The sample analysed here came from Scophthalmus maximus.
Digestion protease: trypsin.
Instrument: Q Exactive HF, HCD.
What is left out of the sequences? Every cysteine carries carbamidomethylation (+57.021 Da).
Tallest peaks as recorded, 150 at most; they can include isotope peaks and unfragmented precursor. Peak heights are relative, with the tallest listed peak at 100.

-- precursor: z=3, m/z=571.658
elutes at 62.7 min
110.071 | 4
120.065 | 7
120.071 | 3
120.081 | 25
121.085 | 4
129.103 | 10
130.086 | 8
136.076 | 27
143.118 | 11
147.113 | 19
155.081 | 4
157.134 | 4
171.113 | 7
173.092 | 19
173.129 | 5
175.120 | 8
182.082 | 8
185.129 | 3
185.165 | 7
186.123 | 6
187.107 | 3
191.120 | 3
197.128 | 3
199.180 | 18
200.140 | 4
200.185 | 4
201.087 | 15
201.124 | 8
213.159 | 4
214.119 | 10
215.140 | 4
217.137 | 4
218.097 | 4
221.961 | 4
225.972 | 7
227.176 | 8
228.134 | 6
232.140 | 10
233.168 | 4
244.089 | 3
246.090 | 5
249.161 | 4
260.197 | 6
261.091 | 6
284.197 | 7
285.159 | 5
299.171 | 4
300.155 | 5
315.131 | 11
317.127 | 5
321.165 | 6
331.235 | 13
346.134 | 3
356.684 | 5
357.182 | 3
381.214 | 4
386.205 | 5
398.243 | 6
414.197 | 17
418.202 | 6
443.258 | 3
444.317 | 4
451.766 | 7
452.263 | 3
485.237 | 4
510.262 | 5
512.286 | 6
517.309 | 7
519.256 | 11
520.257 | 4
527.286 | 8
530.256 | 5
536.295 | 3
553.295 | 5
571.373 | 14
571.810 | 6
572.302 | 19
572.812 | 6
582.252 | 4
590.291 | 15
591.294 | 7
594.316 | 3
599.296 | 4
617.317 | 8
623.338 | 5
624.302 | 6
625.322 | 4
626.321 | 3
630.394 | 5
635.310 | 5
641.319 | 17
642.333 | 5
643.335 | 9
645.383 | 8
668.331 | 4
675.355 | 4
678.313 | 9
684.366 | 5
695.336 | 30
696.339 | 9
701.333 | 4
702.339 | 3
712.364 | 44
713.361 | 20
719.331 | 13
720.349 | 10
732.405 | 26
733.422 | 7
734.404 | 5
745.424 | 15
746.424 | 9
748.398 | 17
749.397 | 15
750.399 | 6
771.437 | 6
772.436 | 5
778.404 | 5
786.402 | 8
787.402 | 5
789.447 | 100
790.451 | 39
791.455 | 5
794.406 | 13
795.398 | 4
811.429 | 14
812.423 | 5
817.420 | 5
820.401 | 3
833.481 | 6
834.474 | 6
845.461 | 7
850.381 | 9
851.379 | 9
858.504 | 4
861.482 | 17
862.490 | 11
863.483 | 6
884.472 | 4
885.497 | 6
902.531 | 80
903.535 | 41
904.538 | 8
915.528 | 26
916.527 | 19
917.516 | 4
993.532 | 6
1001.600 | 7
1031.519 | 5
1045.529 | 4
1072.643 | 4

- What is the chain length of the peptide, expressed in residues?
  Residues: 17.

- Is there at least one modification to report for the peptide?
  No, nothing to report.

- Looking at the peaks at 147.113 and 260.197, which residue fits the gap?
  Spacing 113.084 -> leucine or isoleucine (L/I), residue mass 113.084.

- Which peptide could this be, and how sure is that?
  AENVLNAVIGSNSIALK
Assignment confidence: 99%

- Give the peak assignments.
  129.103 (y1-18); 130.086 (y1-17); 143.118 (internal AV-28); 147.113 (y1); 157.134 (internal IA-28); 171.113 (internal AV); 173.092 (a2); 173.129 (internal SI-28); 185.129 (internal IA); 185.165 (internal VL-28); 186.123 (internal NV-28); 200.140 (internal LN-28); 201.087 (b2); 201.124 (internal SI); 213.159 (internal VL); 214.119 (internal NV); 228.134 (internal LN); 260.197 (y2); 284.197 (internal AVI); 285.159 (internal NAV); 299.171 (internal LNA); 315.131 (b3); 331.235 (y3); 346.134 (internal GSNS); 386.205 (a4); 398.243 (internal VLNA); 414.197 (b4); 443.258 (y9-17^2); 444.317 (y4); 451.766 (y9^2); 452.263 (y9^2 iso1); 510.262 (b5-17); 527.286 (b5); 624.302 (b6-17); 641.319 (b6); 645.383 (y6); 684.366 (a7); 695.336 (b7-17); 696.339 (b7-17 iso1); 712.364 (b7); 713.361 (b7 iso1); 771.437 (y8-18); 772.436 (y8-18 iso1); 789.447 (y8); 790.451 (y8 iso1); 791.455 (y8 iso2); 794.406 (b8-17); 811.429 (b8); 885.497 (y9-17); 902.531 (y9); 903.535 (y9 iso1); 904.538 (y9 iso2); 1001.600 (y10); 1072.643 (y11)
Likely also present: RDYLSLIMEATADGR (3+, m/z 570.95): 175.120 (y1); 232.140 (y2); 418.202 (y4); 519.256 (y5); 590.291 (y6); 719.331 (y7); 748.398 (b6); 861.482 (b7)